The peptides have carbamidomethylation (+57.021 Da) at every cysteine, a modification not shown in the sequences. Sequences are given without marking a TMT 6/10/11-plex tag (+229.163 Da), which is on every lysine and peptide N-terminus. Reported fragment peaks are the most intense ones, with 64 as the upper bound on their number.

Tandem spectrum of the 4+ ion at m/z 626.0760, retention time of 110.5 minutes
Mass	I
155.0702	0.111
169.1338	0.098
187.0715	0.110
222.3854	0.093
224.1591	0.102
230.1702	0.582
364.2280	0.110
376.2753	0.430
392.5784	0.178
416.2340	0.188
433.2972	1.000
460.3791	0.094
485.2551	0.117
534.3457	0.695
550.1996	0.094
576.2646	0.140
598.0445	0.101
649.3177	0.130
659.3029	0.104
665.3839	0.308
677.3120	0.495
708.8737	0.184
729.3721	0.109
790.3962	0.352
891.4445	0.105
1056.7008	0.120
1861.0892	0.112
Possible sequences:
- ADCTITM(ox)ADSDLLALMTGK [98%]
Theoretical neutral mass: 2500.2629 Da; Bonds covered: 9 of 18; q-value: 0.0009; From protein: Sterol carrier protein 2 (Scp2, P32020); Species: Mus musculus
Interpreted peaks:
  376.2753 y1+
  433.2972 y2+
  534.3457 y3+
  665.3839 y4+
  416.2340 b2+
  576.2646 b3+
  677.3120 b4+
  790.3962 b5+
  891.4445 b6+
  659.3029 b4-H2O+
  649.3177 a4+
  187.0715 AD internal
  230.1702 cleaved tag

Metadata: Organism: Mus musculus. Recorded for this sample: material: liver. The digest was prepared with trypsin. Source instrument: Q Exactive HF.